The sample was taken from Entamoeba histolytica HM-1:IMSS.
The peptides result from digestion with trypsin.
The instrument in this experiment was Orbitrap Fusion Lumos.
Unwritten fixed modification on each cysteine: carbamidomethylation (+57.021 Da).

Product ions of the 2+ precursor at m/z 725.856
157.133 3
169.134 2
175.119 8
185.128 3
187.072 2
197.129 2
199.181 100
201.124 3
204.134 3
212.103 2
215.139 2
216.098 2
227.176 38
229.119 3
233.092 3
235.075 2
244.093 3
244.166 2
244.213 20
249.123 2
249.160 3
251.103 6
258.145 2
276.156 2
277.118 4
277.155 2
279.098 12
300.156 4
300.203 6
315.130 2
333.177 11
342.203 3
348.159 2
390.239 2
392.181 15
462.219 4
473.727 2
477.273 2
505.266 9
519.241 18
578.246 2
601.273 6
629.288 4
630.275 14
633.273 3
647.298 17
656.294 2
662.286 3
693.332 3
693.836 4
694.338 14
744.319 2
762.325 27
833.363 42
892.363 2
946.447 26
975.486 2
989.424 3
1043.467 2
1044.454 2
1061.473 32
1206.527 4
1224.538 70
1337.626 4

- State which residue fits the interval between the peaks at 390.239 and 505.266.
  Subtraction gives 115.027, which matches the residue mass of aspartate (D) (115.027).

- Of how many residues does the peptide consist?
  It has 13 residues.

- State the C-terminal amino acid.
  It is lysine (K).

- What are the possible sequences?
  LIYDLADQGEGEK 0.99

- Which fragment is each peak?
  199.181  a2
1224.538  y11
833.363  y8
227.176  b2
1061.473  y10
762.325  y7
946.447  y9
519.241  y5
647.298  y6
392.181  int(IYD)
630.275  y6-NH3
279.098  int(YD)
333.177  y3
505.266  b4
251.103  int(YD-CO)
300.156  int(DLA)
629.288  y6-H2O
462.219  y4
1206.527  y11-H2O
1337.626  y12
249.160  int(IY-CO)
201.124  int(DL-CO)
244.093  int(DQ)
157.133  int(LA-CO)
185.128  int(LA)
229.119  int(DL)
216.098  int(DQ-CO)
187.072  int(AD)
1044.454  y10-NH3
315.130  int(ADQ)
1043.467  y10-H2O
258.145  y2-H2O
473.727  y9^2
276.156  y2
477.273  a4
277.155  int(IY)
390.239  b3
744.319  y7-H2O